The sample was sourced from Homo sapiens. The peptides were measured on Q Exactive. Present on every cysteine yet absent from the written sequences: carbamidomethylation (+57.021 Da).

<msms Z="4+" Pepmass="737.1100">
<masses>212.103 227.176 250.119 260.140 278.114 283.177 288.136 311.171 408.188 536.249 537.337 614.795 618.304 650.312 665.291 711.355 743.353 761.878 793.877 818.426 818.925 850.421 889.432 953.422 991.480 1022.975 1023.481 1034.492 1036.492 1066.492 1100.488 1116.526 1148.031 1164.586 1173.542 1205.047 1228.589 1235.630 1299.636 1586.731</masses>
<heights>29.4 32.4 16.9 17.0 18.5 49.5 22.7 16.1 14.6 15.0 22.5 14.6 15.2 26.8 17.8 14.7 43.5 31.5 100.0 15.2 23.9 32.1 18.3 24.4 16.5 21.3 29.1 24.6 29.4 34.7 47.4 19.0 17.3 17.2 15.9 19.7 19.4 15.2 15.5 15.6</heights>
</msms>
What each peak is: {"536.249": "y5", "665.291": "y6", "953.422": "y8", "1100.488": "y9", "1228.589": "y10", "614.795": "y10++", "1299.636": "y11", "650.312": "y11++", "743.353": "y12++", "1586.731": "y13", "793.877": "y13++", "850.421": "y14++", "1022.975": "y17++", "1066.492": "y18++", "1148.031": "y19++", "1205.047": "y20++", "227.176": "b2", "537.337": "b6", "889.432": "y8-CH4SO", "1036.492": "y9-CH4SO", "1164.586": "y10-CH4SO", "1235.630": "y11-CH4SO", "711.355": "y12-CH4SO++", "761.878": "y13-CH4SO++", "818.426": "y14-CH4SO++", "1034.492": "y18-CH4SO++", "212.103": "int. GPG", "250.119": "int. NY-CO", "260.140": "int. TW-CO", "278.114": "int. NY", "288.136": "int. TW", "311.171": "int. GPGV", "818.925": "y14-CH4SO++ 13C", "1023.481": "y17++ 13C"}
Best hit: LLGPGVNYSGCQITWAKFCKENM(ox)AGK
Estimated confidence: confident, 99%
Other contenders: none close
Elemental formula: C129H201N35O38S3
Monoisotopic mass: 2944.4034 Da
Error: +2.5 ppm
Share of listed intensity explained: 87%
Neutral mass: 2944.411 Da